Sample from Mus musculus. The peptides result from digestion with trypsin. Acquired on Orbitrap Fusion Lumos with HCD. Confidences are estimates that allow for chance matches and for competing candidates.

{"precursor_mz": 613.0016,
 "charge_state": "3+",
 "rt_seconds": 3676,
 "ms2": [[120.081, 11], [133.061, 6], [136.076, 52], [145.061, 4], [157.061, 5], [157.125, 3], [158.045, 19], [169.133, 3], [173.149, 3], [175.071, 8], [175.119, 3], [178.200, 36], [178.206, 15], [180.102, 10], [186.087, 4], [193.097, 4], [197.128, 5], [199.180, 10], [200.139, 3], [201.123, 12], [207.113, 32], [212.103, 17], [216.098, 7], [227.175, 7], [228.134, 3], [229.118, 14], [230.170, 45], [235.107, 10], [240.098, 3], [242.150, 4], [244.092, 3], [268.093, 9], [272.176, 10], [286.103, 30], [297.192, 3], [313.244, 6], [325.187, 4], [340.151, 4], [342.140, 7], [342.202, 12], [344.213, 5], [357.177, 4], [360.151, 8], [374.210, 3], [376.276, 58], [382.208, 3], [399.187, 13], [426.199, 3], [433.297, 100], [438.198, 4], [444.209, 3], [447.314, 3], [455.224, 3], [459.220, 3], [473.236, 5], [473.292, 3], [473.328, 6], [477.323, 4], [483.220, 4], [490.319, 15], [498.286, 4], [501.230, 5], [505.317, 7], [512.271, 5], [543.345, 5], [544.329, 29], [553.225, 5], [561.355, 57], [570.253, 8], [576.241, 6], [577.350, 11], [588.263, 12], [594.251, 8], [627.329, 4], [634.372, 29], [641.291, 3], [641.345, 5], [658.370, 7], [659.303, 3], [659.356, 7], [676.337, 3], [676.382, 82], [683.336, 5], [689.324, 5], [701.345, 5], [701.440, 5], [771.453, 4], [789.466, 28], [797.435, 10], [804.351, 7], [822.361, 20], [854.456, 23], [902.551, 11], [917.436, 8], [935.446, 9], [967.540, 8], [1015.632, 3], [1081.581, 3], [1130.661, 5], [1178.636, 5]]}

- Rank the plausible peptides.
    AYSGSQIDILIDQGK(+229.16) (99%)

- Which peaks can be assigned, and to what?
  136.076 immonium Y; 145.061 int(SG); 186.087 int(QG); 199.180 int(IL-CO); 201.123 int(ID-CO); 207.113 a2; 216.098 int(SQ); 227.175 int(IL); 229.118 int(ID); 230.170 cleaved tag; 235.107 b2; 242.150 int(QI); 244.092 int(DQ); 342.202 int(IDI); 357.177 int(QID); 360.151 int(SGSQ); 376.276 y1; 433.297 y2; 444.209 int(SQID); 543.345 y3-H2O; 544.329 y3-NH3; 561.355 y3; 576.241 b6-H2O; 594.251 b6; 658.370 y4-H2O; 659.356 y4-NH3; 676.382 y4; 689.324 b7-H2O; 771.453 y5-H2O; 789.466 y5; 804.351 b8-H2O; 822.361 b8; 902.551 y6; 917.436 b9-H2O; 935.446 b9; 1015.632 y7; 1130.661 y8

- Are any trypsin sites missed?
  Count: 0.

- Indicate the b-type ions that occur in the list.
  b2, b6, b8 and b9.

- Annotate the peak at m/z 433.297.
  m/z 433.297: y2, the last 2 residues (GK), charge 1+.

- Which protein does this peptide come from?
  S-formylglutathione hydrolase (Esd, Q9R0P3), residues 210 to 224.